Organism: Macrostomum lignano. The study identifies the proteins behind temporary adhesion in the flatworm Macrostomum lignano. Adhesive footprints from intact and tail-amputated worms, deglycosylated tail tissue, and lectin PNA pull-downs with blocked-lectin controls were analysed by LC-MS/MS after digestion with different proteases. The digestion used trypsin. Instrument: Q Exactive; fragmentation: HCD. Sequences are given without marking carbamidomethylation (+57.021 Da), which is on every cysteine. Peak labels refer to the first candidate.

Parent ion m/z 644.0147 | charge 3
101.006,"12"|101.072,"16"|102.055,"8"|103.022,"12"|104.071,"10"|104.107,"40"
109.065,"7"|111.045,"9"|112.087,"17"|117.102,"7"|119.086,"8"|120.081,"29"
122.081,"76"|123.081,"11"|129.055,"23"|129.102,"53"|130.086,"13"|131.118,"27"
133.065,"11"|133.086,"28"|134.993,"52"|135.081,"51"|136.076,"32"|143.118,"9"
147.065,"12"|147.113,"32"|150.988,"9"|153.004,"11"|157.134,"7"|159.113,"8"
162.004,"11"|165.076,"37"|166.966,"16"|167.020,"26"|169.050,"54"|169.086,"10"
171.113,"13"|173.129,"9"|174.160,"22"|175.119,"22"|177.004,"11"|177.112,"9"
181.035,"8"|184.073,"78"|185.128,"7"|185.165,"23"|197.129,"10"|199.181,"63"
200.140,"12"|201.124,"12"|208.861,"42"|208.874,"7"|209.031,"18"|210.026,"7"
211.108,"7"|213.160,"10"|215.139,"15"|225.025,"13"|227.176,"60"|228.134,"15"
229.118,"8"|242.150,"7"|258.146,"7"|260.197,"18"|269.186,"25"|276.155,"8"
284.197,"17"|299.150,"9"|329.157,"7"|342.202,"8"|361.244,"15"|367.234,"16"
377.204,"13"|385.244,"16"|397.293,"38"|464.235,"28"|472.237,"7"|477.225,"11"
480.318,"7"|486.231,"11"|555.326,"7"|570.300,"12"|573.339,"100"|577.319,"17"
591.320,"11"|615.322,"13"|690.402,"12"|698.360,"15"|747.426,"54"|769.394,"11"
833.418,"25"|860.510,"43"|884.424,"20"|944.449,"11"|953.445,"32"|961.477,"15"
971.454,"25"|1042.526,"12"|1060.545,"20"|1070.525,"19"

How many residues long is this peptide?
Peptide length = 18 residues.

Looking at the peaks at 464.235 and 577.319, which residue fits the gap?
With a residue mass of 113.084, leucine or isoleucine (L/I) matches the gap of 113.084.

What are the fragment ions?
y(1)+ (147.113); y(2)+ (276.155); y(3)+ (377.204); y(4)+ (464.235); y(5)+ (577.319); y(6)+ (690.402); y(7)+ (747.426); y(8)+ (860.510); b(2)+ (228.134); b(5)+ (570.300); b(6)+ (698.360); b(7)+ (769.394); b(8)+ (884.424); b(9)+ (971.454); b(9)++ (486.231); b(10)+ (1070.525); y(1)-H2O+ (129.102); y(1)-NH3+ (130.086); y(2)-H2O+ (258.146); b(2)-NH3+ (211.108); b(9)-H2O+ (953.445); b(9)-H2O++ (477.225); a(2)+ (200.140); a(10)+ (1042.526); internal-LGL (284.197); immonium Q (101.072); immonium E (102.055); immonium R-NH3 (112.087)

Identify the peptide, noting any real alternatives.
NLRADQADSVLGLLSTEK [99%]

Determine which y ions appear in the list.
y1, y2, y3, y4, y5, y6, y7 and y8.

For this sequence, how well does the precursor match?
Computed m/z 644.0128, giving +2.9 ppm error.

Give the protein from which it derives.
alkaline phosphatase (A0A1I8IPA2), residues 327 to 344; number of other genes with the same peptide: 2.

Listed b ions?
b2, b5, b6, b7, b8, b9 and b10.